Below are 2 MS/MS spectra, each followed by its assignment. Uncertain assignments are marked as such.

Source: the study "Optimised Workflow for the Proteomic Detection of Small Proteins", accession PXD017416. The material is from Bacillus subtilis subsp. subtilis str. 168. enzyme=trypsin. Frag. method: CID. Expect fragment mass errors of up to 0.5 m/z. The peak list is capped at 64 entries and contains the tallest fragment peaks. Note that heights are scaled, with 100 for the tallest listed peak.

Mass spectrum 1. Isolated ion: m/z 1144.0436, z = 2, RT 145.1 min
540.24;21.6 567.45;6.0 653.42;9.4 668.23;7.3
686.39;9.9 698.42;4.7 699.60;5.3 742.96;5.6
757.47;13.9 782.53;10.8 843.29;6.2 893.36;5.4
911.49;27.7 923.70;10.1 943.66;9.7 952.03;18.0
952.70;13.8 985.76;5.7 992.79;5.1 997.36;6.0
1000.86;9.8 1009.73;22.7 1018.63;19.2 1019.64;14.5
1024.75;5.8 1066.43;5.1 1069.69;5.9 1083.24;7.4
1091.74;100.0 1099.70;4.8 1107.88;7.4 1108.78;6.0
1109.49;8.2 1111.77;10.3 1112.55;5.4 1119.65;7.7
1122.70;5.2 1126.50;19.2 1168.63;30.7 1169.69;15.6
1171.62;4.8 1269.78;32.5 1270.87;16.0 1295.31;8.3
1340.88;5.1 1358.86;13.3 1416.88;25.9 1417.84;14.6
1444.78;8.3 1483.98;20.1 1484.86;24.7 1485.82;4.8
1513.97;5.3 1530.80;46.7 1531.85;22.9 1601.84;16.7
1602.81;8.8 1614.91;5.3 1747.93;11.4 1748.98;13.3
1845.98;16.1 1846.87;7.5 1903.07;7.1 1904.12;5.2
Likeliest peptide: [Carbamidomethyl]-VIDGPFANFTGSIEEIDYDK
How sure: leaning, 80%
Other candidates: none
Annotation: y4 = 540.24; y5 = 653.42; y6 = 782.53; y7 = 911.49; y8 = 1024.75; y9 = 1111.77; y10 = 1168.63; y11 = 1269.78; y12 = 1416.88; y13 = 1530.80; y14 = 1601.84; y15 = 1748.98; y16 = 1845.98; y16++ = 923.70; y17 = 1903.07; y17++ = 952.03; y18++ = 1009.73; b6 = 686.39; b7 = 757.47; b9 = 1018.63; b10 = 1119.65; b16 = 1747.93; b13-H2O = 1358.86; b9 13C = 1019.64; y10 13C = 1169.69; y11 13C = 1270.87; y12 13C = 1417.84; y13 13C = 1531.85; y14 13C = 1602.81; y16 13C = 1846.87; y17 13C = 1904.12

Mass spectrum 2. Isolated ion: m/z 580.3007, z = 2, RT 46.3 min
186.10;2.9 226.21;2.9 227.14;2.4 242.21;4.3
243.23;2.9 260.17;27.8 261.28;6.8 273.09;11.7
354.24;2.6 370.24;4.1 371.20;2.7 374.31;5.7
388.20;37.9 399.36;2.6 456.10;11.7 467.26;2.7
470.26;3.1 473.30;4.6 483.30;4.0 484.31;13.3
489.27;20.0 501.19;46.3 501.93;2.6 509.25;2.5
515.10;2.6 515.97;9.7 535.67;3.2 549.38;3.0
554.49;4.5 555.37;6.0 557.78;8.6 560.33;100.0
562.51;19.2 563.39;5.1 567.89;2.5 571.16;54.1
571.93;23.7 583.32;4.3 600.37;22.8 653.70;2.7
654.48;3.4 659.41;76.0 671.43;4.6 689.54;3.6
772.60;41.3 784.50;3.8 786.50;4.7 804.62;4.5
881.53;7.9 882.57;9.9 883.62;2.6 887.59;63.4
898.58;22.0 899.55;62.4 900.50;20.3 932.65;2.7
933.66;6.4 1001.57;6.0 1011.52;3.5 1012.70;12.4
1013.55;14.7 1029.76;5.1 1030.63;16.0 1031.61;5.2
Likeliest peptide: [Carbamidomethyl]-TNDLVADQVK
How sure: leaning, 80%
Other candidates: none
Annotation: y3 = 374.31; y4 = 489.27; y5 = 560.33; y6 = 659.41; y7 = 772.60; y8 = 887.59; y9 = 1001.57; b2 = 273.09; b3 = 388.20; b4 = 501.19; b5 = 600.37; b6 = 671.43; b7 = 786.50; b9 = 1013.55; b3-H2O = 370.24; b4-H2O = 483.30; b4-NH3 = 484.31; b5-NH3 = 583.32; a4 = 473.30; parent-H2O++ = 571.16